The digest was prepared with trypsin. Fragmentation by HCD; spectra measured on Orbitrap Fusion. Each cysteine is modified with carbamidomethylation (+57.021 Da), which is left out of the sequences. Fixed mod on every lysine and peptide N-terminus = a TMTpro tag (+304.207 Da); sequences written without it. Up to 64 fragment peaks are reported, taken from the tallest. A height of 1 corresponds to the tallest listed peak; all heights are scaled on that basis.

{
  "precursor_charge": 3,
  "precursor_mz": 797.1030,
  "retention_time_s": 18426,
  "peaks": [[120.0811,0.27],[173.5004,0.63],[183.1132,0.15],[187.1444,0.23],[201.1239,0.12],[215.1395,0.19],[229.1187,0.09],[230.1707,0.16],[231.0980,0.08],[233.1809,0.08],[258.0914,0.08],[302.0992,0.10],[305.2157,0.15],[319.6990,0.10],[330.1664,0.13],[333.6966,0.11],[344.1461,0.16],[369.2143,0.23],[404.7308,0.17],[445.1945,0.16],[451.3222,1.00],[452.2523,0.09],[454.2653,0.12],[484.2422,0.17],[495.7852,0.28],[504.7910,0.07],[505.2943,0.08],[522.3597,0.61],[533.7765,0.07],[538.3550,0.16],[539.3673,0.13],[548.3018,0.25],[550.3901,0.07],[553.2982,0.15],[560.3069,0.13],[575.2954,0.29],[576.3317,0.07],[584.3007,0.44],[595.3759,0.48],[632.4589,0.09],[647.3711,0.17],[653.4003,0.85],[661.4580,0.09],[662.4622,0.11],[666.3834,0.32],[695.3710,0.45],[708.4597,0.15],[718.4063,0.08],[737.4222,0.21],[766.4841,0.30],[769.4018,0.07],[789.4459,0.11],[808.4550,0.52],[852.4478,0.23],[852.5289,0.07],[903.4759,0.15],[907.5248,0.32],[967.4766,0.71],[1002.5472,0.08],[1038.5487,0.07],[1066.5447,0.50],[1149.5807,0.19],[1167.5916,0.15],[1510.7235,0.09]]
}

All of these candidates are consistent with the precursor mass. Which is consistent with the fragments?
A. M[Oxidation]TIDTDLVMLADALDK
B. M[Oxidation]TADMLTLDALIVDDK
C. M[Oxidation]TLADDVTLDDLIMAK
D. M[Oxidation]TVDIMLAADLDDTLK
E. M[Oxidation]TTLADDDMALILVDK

C
Compare the matched b and y ions: 4 for A, 3 for B, 13 for C, 4 for D and 4 for E.

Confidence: near certain, 99%
Interpreted peaks:
451.3222 y1
522.3597 y2
653.4003 y3
766.4841 y4
452.2523 b1
553.2982 b2
666.3834 b3
737.4222 b4
852.4478 b5
967.4766 b6
1066.5447 b7
1167.5916 b8
1510.7235 b11
903.4759 b6-CH4SO
1002.5472 b7-CH4SO
1149.5807 b8-H2O
1038.5487 a7
302.0992 int ADD
330.1664 int TLD
344.1461 int LDD
445.1945 int TLDD
305.2157 intact tag
Probable co-eluting peptide: GADFLVTEVENGGSLGSK (3+), giving y2 538.3550, b3 548.3018, y3 595.3759, b4 695.3710, y4 708.4597, b5 808.4550, b6 907.5248